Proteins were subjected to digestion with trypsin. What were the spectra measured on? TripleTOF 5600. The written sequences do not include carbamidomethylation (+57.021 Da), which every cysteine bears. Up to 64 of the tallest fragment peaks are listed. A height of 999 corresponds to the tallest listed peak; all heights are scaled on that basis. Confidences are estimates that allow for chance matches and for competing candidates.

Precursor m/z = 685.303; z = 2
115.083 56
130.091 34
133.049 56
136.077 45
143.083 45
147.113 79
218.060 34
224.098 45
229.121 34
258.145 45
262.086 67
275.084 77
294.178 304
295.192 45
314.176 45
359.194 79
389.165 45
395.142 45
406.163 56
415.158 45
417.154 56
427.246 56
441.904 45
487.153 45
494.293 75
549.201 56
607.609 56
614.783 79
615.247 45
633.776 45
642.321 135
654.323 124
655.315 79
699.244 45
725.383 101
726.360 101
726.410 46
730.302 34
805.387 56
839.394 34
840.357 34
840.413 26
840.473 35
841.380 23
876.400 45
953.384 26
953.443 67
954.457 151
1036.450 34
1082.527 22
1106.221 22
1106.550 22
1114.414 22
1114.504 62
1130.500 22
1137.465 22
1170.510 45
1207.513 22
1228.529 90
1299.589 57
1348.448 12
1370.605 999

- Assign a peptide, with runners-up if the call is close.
  AAGGCNNACTVFK, 99%

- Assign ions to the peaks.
  * 143.08 = b2
* 147.11 = y1
* 294.18 = y2
* 417.15 = b5
* 494.29 = y4
* 654.32 = y5
* 699.24 = b8-NH3
* 839.39 = y7
* 953.44 = y8
* 1170.51 = y10

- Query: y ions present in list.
  y1, y2, y4, y5, y7, y8 and y10.

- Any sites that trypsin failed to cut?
  No missed sites.

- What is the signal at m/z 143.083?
  That peak, m/z 143.083, is b2: the first 2 residues (AA), charge 1+.

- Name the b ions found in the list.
  b2 and b5.